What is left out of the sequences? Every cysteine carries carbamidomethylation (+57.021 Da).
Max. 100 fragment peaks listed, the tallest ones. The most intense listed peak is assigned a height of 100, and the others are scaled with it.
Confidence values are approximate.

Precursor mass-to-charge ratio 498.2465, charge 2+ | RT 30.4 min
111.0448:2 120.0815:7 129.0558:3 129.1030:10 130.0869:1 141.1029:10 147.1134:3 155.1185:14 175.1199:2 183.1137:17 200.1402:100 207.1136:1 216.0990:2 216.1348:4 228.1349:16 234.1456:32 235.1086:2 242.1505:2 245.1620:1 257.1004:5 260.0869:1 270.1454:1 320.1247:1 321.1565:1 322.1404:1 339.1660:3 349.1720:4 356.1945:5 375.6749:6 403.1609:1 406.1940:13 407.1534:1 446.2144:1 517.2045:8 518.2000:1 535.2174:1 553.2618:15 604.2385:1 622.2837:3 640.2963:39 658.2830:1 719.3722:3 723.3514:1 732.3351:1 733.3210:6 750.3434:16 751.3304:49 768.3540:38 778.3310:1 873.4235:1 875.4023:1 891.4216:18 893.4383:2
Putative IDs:
1) NIQSFGDSK (prob. 99%)
Mods: none
Calculated monoisotopic mass: 994.4720 Da
Error: +6.5 ppm
Intensity explained: 78%
Bond coverage: 7 of 8
Protein's organism: Homo sapiens
Neutral mass: 994.478 Da
Peak annotations: 120.0815 = imm(F), 129.1030 = y1-H2O, 130.0869 = y1-NH3, 147.1134 = y1, 200.1402 = a2, 207.1136 = SF-CO internal, 216.0990 = QS internal, 216.1348 = y2-H2O, 228.1349 = b2, 234.1456 = y2, 235.1086 = SF internal, 242.1505 = IQ internal, 260.0869 = GDS internal, 320.1247 = FGD internal, 339.1660 = b3-NH3, 349.1720 = y3, 356.1945 = b3, 375.6749 = y7-H2O(2+), 406.1940 = y4, 553.2618 = y5, 622.2837 = y6-H2O, 640.2963 = y6, 750.3434 = y7-H2O, 751.3304 = y7-NH3, 768.3540 = y7

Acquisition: Species: Homo sapiens. These are HCD spectra.